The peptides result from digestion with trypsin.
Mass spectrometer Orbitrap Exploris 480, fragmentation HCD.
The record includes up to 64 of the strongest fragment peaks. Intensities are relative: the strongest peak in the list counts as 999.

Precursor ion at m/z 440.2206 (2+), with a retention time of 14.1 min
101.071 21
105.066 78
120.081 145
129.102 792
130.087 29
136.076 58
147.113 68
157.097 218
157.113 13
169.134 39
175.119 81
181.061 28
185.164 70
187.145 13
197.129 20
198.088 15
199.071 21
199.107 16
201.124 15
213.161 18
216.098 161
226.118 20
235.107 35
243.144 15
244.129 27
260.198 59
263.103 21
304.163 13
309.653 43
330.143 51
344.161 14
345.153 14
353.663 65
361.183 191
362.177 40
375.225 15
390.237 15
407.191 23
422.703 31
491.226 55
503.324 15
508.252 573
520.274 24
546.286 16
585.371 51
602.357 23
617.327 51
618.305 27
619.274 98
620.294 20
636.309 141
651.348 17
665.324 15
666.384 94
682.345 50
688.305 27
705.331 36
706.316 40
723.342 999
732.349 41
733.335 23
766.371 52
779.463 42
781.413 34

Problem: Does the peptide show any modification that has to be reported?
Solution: No, nothing to report.

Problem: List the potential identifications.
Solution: GVSQFGER
Conf.: 99%

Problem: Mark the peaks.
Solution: 101.07 imm Q | 120.08 imm F | 129.10 a2 | 157.10 b2 | 175.12 y1 | 198.09 internal SQ-H2O | 216.10 internal SQ | 226.12 b3-H2O | 244.13 b3 | 304.16 y2 | 309.65 y5-H2O++ | 353.66 y6-NH3++ | 361.18 y3 | 362.18 y6++ | 491.23 y4-NH3 | 508.25 y4 | 618.31 y5-H2O | 636.31 y5 | 706.32 y6-NH3 | 723.34 y6

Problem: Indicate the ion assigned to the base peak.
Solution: Peak m/z 723.342 -> y6: the last 6 residues (SQFGER), charge 1+.

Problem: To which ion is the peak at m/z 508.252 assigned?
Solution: The ion observed at m/z 508.252 is y4. It represents the last 4 residues (FGER), charge 1+.

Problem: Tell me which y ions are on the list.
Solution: y1, y2, y3, y4, y5 and y6.

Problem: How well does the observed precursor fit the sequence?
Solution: Expected m/z 440.2196; deviation +2.3 ppm.